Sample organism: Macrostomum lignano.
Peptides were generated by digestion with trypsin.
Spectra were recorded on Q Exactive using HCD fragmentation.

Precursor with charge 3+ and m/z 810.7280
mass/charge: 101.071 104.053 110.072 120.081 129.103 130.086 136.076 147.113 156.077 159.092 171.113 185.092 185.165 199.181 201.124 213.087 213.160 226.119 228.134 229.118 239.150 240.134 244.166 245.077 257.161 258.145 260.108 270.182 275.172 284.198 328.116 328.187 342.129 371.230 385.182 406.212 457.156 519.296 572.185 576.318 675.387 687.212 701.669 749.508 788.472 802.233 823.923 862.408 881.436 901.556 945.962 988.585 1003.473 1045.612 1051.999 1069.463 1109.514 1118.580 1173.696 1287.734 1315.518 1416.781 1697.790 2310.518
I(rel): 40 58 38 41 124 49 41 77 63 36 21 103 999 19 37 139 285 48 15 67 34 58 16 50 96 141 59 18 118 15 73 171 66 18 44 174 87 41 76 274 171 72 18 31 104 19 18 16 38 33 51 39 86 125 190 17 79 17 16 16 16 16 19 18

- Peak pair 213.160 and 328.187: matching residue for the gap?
  The distance between the peaks is 115.027, which fits the residue mass of aspartate (D), 115.027.

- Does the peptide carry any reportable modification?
  Negative.

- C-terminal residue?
  Residue: lysine (K).

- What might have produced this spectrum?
  VIDPDEDDDENKGSIIVGLMQK 99%

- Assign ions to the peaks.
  {"147.113": "y(1)", "275.172": "y(2)", "406.212": "y(3)", "519.296": "y(4)", "576.318": "y(5)", "675.387": "y(6)", "788.472": "y(7)", "901.556": "y(8)", "988.585": "y(9)", "1045.612": "y(10)", "1173.696": "y(11)", "1416.781": "y(13)", "823.923": "y(15)^2", "881.436": "y(16)^2", "945.962": "y(17)^2", "1003.473": "y(18)^2", "1051.999": "y(19)^2", "701.669": "y(19)^3", "1109.514": "y(20)^2", "213.160": "b(2)", "328.187": "b(3)", "129.103": "y(1)-H2O", "130.086": "y(1)-NH3", "257.161": "y(2)-H2O", "258.145": "y(2)-NH3", "185.165": "a(2)", "171.113": "internal-GL", "185.092": "internal-DP-CO", "201.124": "internal-SI", "213.087": "internal-DP", "229.118": "internal-ID", "245.077": "internal-DE", "260.108": "internal-MQ", "270.182": "internal-IVG", "328.116": "internal-DPD", "342.129": "internal-PDE", "371.230": "internal-GSII", "457.156": "internal-DPDE", "572.185": "internal-PDEDD", "687.212": "internal-PDEDDD", "101.071": "Imm-Q", "104.053": "Imm-M"}